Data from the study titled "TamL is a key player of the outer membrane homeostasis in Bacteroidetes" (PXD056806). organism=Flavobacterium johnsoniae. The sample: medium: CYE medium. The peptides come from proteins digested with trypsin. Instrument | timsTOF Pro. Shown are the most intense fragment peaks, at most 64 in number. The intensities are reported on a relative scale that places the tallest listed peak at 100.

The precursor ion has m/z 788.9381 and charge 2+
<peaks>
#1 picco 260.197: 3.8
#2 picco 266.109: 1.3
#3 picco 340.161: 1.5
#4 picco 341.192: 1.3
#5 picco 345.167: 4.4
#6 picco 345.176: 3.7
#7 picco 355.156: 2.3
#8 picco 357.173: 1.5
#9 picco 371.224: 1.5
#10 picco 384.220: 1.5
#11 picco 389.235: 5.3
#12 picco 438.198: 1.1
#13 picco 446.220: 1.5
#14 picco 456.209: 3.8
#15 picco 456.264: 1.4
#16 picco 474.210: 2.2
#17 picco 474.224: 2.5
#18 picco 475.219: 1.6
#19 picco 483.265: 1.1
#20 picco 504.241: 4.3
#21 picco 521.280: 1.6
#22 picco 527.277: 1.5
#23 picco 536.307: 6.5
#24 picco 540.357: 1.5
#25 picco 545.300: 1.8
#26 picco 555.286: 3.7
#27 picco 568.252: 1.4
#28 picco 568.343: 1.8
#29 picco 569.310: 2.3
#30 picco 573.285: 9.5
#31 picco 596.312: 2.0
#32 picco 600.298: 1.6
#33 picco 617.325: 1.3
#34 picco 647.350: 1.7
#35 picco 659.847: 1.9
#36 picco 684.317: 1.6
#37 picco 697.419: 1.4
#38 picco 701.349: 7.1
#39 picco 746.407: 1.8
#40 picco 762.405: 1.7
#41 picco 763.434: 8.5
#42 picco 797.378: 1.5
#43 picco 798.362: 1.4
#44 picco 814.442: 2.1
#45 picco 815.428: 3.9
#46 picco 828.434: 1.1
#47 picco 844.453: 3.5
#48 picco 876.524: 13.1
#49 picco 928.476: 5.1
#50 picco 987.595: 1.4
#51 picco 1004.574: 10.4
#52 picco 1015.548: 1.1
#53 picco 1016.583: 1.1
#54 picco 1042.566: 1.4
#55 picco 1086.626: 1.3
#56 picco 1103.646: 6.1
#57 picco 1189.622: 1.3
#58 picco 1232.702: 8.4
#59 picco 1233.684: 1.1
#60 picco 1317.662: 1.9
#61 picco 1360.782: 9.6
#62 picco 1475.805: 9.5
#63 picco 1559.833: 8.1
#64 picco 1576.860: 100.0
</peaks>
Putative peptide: TDKEVQINIFEIK 99%
Modified residues: none
Calculated monoisotopic mass: 1575.8508 Da
Matched intensity: 76%
Bond coverage: 11 of 12
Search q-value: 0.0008
Protein: Small ribosomal subunit protein uS3 (rpsC, A5FMZ4)
Neutral mass: 1575.862 Da
Specificity: one end was not made by the enzyme
Explained peaks: 260.197 y2+, 345.176 b3+, 371.224 y3-H2O+, 389.235 y3+, 456.209 b4-H2O+, 474.224 b4+, 504.241 NIFE internal, 521.280 b9++, 536.307 y4+, 555.286 b5-H2O+, 573.285 b5+, 684.317 b6-NH3+, 701.349 b6+, 746.407 y6-NH3+, 763.434 y6+, 814.442 b7+, 876.524 y7+, 928.476 b8+, 1004.574 y8+, 1086.626 y9-NH3+, 1103.646 y9+, 1232.702 y10+, 1317.662 b11+, 1360.782 y11+, 1475.805 y12+, 1576.860 precursor+